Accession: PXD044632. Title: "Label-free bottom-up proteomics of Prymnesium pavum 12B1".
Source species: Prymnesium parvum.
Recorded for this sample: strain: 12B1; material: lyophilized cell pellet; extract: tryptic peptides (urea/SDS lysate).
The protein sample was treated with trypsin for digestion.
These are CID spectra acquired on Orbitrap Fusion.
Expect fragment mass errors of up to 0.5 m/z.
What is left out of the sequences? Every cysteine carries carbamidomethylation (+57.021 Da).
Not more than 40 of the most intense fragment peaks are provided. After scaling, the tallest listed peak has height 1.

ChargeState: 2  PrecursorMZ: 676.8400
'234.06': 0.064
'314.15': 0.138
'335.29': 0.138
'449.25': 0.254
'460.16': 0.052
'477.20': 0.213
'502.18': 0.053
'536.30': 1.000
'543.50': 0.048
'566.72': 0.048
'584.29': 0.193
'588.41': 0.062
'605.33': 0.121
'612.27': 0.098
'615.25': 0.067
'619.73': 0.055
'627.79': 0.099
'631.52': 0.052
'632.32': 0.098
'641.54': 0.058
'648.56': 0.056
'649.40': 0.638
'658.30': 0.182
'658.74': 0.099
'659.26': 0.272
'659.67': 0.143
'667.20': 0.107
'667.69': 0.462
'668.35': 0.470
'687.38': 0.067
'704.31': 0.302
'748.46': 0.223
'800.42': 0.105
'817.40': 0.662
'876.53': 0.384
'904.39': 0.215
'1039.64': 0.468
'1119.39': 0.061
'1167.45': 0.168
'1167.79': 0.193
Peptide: GQQYQVISNTSK
How sure: 0.99
Other candidates: n/a
PTMs: none; Molecular formula: C57H93N17O21; Theoretical neutral mass: 1351.6732 Da; Explained intensity: 75%; Cleavages seen: 10 of 11; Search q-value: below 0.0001; Source protein: Coiled-coil domain-containing protein 86 (AB1Y20_012149, A0AB34IMQ9); Protein positions: 77-88; Stretches of unproven order: S11-K12
Peak assignments: y_5+ (536.30) | b_7+ (817.40) | y_6+ (649.40) | y_9+ (1039.64) | p-H2O++ (667.69) | y_8+ (876.53) | b_6+ (704.31) | y_4+ (449.25) | y_7+ (748.46) | b_8+ (904.39) | b_4+ (477.20) | y_10++ (584.29) | y_10+ (1167.79) | b_3+ (314.15) | y_3+ (335.29) | b_5+ (605.33) | b_7-NH3+ (800.42) | y_6-NH3+ (632.32) | b_6-NH3+ (687.38) | y_2+ (234.06) | b_5-NH3+ (588.41) | y_11++ (648.56) | b_4-NH3+ (460.16) | y_6-H2O+ (631.52)